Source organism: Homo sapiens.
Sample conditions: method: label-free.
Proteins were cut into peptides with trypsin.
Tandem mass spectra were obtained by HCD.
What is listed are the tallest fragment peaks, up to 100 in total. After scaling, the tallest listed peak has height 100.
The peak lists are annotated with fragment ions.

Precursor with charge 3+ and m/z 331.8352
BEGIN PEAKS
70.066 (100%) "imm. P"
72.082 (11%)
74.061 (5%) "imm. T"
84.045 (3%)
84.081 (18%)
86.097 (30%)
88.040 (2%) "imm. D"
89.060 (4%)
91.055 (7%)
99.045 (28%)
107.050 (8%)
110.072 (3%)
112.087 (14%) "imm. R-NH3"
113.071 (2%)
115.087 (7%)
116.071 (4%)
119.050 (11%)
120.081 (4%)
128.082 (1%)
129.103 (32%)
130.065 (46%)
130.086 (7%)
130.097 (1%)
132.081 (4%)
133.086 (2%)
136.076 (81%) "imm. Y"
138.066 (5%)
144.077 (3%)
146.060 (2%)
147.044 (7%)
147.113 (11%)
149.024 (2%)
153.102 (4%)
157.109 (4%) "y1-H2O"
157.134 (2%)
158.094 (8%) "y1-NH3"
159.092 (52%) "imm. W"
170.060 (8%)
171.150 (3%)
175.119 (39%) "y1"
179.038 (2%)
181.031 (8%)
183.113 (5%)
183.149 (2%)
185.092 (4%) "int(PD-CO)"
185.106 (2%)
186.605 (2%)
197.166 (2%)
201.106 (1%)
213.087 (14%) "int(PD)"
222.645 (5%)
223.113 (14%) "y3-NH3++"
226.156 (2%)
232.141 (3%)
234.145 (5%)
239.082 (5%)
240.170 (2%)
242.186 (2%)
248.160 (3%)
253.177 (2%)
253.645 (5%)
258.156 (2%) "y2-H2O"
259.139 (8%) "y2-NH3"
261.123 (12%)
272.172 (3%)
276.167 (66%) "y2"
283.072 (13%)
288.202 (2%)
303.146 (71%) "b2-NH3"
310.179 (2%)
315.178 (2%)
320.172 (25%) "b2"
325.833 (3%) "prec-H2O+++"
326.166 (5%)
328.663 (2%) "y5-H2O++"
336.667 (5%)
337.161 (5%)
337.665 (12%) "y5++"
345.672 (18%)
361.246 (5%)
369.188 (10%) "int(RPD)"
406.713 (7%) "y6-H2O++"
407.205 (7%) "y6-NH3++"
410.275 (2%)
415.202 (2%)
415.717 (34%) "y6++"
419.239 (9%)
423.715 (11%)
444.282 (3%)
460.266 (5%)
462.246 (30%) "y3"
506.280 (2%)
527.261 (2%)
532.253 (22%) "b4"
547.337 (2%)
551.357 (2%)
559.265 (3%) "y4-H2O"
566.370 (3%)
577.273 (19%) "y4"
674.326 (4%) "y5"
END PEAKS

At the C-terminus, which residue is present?
It is arginine (R).

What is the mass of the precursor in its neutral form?
In daltons, 992.484, from (m/z − 1.00728) × 3.

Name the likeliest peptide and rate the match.
YRPDWTR [99%]